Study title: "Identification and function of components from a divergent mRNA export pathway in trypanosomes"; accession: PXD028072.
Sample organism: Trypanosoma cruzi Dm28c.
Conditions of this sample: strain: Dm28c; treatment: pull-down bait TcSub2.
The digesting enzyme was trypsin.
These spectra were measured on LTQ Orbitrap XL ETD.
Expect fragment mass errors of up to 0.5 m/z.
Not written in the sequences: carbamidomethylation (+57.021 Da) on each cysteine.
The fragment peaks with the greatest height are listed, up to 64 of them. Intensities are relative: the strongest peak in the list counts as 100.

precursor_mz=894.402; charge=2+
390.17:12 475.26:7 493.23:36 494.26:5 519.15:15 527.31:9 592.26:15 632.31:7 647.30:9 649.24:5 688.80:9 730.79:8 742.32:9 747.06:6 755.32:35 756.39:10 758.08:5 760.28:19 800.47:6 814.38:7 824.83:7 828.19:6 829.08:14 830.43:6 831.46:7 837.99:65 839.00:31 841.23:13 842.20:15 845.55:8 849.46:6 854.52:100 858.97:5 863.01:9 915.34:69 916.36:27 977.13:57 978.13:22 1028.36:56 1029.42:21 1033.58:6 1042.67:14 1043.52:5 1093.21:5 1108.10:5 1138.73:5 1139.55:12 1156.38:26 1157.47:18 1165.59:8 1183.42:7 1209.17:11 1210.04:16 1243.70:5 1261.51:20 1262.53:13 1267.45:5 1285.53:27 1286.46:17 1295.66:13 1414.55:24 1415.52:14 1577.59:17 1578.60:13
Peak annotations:
493.23	y4
592.26	y5
755.32	y6
915.34	y7
1028.36	y8
1156.38	y9
1285.53	y10
1414.55	y11
1577.59	y12
837.99	y13++
632.31	b5
760.28	b6
1033.58	b8
1295.66	b10
1139.55	y9-NH3
1267.45	y10-H2O
742.32	b6-H2O
494.26	y4 M+1
756.39	y6 M+1
916.36	y7 M+1
1029.42	y8 M+1
1157.47	y9 M+1
1286.46	y10 M+1
1415.52	y11 M+1
1578.60	y12 M+1
Possible identities:
- LPYEEQLCYVCGEK: very strong
Chemical formula: C78H118N18O26S2
Monoisotopic mass: 1786.7906 Da
Explained intensity: 52%
Backbone bonds with an ion: 10 of 13
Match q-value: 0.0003
Taxon: Trypanosoma cruzi
Precursor neutral mass: 1786.789 Da